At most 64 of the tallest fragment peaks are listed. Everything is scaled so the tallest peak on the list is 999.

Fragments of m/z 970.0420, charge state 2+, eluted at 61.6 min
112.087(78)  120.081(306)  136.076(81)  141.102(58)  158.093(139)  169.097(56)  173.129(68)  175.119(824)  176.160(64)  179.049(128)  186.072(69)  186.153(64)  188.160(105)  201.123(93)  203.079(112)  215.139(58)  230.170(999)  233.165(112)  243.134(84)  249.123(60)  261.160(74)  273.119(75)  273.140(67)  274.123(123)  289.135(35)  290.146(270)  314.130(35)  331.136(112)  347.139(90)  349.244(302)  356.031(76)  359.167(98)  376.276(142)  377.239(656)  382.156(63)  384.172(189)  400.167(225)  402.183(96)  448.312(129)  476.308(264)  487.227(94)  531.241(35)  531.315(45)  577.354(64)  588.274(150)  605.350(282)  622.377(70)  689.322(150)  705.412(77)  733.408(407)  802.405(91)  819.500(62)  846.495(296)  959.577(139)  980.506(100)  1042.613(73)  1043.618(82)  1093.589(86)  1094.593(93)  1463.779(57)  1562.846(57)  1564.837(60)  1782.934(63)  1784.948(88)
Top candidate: (tmt)-FVEQLITFLSLEDR [0.99]
Backbone bonds with an ion: 8 of 13; Protein match: Proteasome activator complex subunit 4 (Psme4, Q5SSW2); Position in protein: 1318-1331; Organism: Mus musculus; Neutral mass: 1938.069 Da; Residues the ladder does not order: T7-E12
Assigned peaks: y1 = 175.12, y2 = 290.15, y8 = 980.51, y9 = 1093.59, y12 = 1463.78, y13 = 1562.85, b1 = 377.24, b2 = 476.31, b3 = 605.35, b4 = 733.41, b5 = 846.50, b6 = 959.58, y1-NH3 = 158.09, y2-NH3 = 273.12, b7-H2O = 1042.61, a1 = 349.24, a2 = 448.31, a3 = 577.35, a4 = 705.41, int LS-CO = 173.13, int LS = 201.12, int IT = 215.14, int FL-CO = 233.17, int LE = 243.13, int TF = 249.12, int FL = 261.16, imm(R-NH3) = 112.09, imm(F) = 120.08, whole tag = 230.17, b7-H2O M+1 = 1043.62, y9 M+1 = 1094.59

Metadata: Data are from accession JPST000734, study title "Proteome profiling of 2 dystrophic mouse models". Sample: Mus musculus. Experimental condition: strain: C57BL/6 background; material: tibialis anterior muscle; health: mixed: healthy and Duchenne muscular dystrophy models; time: 16 weeks of age; multiplexed genotypes: wild type, mdx, mdx52 (3 mice each); fraction: IEF fraction 26. Digestion enzyme: trypsin. The fragmentation method was HCD, and the measurements were made on Q Exactive.